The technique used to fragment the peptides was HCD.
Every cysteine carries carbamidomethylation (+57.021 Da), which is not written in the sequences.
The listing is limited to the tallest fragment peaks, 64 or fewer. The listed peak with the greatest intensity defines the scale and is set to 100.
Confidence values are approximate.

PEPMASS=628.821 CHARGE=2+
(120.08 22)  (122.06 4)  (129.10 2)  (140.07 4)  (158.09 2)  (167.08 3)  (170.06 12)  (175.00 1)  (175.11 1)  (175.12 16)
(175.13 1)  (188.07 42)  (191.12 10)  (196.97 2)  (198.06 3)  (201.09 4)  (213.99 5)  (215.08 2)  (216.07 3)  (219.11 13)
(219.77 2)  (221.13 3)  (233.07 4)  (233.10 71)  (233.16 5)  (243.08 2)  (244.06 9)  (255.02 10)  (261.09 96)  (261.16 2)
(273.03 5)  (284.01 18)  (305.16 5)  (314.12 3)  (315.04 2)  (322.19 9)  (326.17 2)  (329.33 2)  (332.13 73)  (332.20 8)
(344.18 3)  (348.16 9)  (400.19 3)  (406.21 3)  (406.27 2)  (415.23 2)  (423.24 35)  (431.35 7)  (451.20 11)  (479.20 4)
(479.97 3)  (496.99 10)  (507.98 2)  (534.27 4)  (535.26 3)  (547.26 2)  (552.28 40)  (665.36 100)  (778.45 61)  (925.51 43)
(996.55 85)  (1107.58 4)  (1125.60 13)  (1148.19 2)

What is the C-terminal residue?
Arginine (R)

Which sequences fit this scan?
- MEAFILETFR [99%]

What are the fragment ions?
imm. F = 120.08; y1-17 = 158.09; y1 = 175.12; int(AF-28) = 191.12; int(EA) = 201.09; int(AF) = 219.11; a2 = 233.10; int(FI-28) = 233.16; b2-18 = 243.08; b2 = 261.09; int(FI) = 261.16; y2-17 = 305.16; b3-18 = 314.12; y2 = 322.19; int(LET-18) = 326.17; b3 = 332.13; int(AFI) = 332.20; int(LET) = 344.18; int(EAF) = 348.16; y3-17 = 406.21; y3 = 423.24; a4 = 451.20; b4 = 479.20; y4-18 = 534.27; y4-17 = 535.26; y4 = 552.28; y5 = 665.36; y6 = 778.45; y7 = 925.51; y8 = 996.55; y9-18 = 1107.58; y9 = 1125.60

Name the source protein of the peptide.
Cytochrome P450 1A1 (CYP1A1, P04798), residues 368 to 377.

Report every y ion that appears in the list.
y1, y2, y3, y4, y5, y6, y7, y8 and y9.

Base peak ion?
The signal at m/z 665.36 is annotated y5: the last 5 residues (LETFR), charge 1+.